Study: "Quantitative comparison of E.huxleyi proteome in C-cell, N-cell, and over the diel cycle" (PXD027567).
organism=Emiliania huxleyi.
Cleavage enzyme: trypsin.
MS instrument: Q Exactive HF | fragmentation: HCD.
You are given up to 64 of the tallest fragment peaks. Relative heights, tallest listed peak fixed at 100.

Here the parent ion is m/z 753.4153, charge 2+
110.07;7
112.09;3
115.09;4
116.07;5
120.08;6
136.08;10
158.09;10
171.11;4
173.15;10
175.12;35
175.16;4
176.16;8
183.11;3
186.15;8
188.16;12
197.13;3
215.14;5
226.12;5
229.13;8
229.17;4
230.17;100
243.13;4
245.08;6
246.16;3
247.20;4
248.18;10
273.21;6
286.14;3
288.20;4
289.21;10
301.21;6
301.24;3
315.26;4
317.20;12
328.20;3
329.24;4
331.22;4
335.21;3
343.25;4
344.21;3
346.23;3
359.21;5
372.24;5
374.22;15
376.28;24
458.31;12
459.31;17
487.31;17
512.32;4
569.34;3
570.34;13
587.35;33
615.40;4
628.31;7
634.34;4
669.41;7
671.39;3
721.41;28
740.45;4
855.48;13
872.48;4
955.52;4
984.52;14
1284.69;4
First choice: (tmt)-SGLM(ox)VADEIVAR
Est. probability: 0.99
Elemental formula: C61[13C]4H113N16[15N]O21S | Monoisotopic mass: 1504.8122 Da | Error: +2.5 ppm | Backbone bonds with an ion: 8 of 11 | Precursor neutral mass: 1504.816 Da | Residues whose order the peaks leave open: V5-D7, I9-V10
Fragment ions:
imm(R-NH3): 112.09
y_1-NH3: 158.09
y_1: 175.12
y_2-NH3: 229.13
cleaved tag: 230.17
y_2: 246.16
internal-VAD: 286.14
a_1: 289.21
b_1: 317.20
y_3-NH3: 328.20
a_2: 346.23
b_2: 374.22
y_4: 458.31
a_3: 459.31
b_3: 487.31
y_5-H2O: 569.34
b_4-CH4SO: 570.34
y_5: 587.35
b_4: 634.34
b_5-CH4SO: 669.41
precursor-CH4SO²⁺: 721.41
b_6-CH4SO: 740.45
b_7-CH4SO: 855.48
y_8: 872.48
y_9-CH4SO: 955.52
b_8-CH4SO: 984.52